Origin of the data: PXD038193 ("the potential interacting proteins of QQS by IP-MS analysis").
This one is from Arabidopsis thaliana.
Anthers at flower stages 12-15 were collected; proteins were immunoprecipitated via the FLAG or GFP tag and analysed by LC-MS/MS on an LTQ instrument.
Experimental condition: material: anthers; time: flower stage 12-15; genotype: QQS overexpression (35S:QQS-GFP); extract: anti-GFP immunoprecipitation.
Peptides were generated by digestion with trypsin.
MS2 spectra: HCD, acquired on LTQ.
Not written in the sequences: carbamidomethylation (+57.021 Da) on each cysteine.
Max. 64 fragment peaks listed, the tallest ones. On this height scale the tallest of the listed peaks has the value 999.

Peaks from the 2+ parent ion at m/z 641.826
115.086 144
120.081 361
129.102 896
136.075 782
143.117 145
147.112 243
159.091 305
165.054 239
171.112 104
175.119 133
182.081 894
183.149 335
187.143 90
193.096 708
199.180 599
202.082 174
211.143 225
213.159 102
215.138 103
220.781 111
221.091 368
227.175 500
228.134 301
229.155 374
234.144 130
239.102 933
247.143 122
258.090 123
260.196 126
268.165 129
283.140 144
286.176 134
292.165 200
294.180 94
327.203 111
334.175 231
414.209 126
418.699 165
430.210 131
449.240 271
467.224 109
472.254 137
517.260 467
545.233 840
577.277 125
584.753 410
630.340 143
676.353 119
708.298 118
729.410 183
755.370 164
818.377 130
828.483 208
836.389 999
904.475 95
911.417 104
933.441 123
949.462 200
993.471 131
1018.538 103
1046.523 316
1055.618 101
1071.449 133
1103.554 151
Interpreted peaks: y1 +K 147.112, y2 +S 234.144, y5 +IDD 577.277, y6 +V 676.353, y8 +LC 949.462, b2 +GY 221.091, b3 +L 334.175, y1-18 129.102, y7-18 818.377, a2 193.096, imm(Y) 136.075
Sequence: GYLLCVIDDSK
P(correct): 90%
Runners-up: nothing close
Elemental formula: C56H91N13O19S
Explained intensity: 23%
Bonds covered: 6 of 10
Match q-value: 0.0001
Order not shown by the fragments: G1-Y2, L4-C5, I7-D9